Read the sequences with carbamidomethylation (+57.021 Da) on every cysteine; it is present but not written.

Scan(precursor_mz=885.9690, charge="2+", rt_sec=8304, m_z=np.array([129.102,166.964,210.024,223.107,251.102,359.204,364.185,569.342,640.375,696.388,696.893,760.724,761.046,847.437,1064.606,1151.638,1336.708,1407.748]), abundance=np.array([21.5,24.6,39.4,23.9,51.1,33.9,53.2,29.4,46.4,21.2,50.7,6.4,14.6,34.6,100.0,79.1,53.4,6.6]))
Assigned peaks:
m/z 359.204: y(3) +PSR
m/z 569.342: y(5) +PL
m/z 640.375: y(6) +A
m/z 1064.606: y(10)
m/z 1151.638: y(11) +S
m/z 1336.708: y(13) +GQ
m/z 1407.748: y(14) +A
m/z 251.102: b(2) +SY
m/z 364.185: b(3) +L
m/z 223.107: a(2)
Putative peptide: SYLAGQSPVEVAPLPSR (confident)
PTMs: none | Molecular formula: C79H127N21O25 | Intensity explained: 69% | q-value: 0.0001 | Protein: Transcriptional regulator (PP_5611, A0A140FWG3) | Protein positions: 89-105 | Observed mass: 1769.923 Da | Order not fixed by the main ion series: S1-Y2, G5-Q6, P8-V11, P13-L14, P15-R17

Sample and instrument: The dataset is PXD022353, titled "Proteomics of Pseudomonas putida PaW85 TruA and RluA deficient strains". Sample organism: Pseudomonas putida KT2440. Sample details: strain: PaW85 (KT2440 isogenic); material: whole cells; genotype: wild type; medium: M9 glucose + casamino acids; time: mid-log phase. Proteolysis: trypsin. The peptides were measured on LTQ Orbitrap XL.